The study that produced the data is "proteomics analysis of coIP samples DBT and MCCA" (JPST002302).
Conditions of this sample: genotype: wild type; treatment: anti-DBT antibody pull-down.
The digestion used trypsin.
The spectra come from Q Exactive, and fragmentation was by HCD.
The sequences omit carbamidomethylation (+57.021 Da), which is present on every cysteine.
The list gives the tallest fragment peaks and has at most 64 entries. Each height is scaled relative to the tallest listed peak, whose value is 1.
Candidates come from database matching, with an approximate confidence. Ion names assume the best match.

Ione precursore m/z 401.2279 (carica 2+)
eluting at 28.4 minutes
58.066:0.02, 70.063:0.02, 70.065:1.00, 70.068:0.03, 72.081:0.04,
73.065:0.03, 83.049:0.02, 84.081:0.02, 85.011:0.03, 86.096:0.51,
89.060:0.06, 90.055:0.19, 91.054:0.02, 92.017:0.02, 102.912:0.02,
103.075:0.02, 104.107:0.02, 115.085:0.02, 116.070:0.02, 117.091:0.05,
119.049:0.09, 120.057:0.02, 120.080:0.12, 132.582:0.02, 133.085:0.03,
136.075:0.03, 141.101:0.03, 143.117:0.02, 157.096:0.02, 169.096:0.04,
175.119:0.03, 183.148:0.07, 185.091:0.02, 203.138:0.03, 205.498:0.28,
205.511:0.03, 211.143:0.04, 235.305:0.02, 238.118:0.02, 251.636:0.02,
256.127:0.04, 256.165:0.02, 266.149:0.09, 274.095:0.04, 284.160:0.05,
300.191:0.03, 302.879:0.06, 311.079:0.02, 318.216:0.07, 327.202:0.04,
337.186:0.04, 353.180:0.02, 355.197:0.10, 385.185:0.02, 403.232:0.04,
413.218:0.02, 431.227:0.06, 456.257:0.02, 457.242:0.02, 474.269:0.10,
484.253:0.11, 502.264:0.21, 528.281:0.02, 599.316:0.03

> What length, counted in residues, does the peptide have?
Number of residues: 8.

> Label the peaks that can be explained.
  90.06 y1
  203.14 y2
  300.19 y3
  169.10 b2
  256.13 b3
  355.20 b4
  502.26 b5
  599.32 b6
  238.12 b3-H2O
  337.19 b4-H2O
  484.25 b5-H2O
  141.10 a2
  327.20 a4
  474.27 a5
  157.10 int PS-CO
  183.15 int PL-CO
  185.09 int PS
  211.14 int PL
  266.15 int PSV-H2O
  284.16 int PSV
  431.23 int PSVF
  528.28 int PSVFP
  70.07 imm(P)
  72.08 imm(V)
  86.10 imm(L/I)
  120.08 imm(F)

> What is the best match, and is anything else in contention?
APSVFPLA, firm, 98%

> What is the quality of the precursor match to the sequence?
The calculated m/z comes out at 401.2289, for an error of -2.5 ppm.

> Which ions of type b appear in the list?
b2, b3, b4, b5 and b6.

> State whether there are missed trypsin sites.
No missed sites.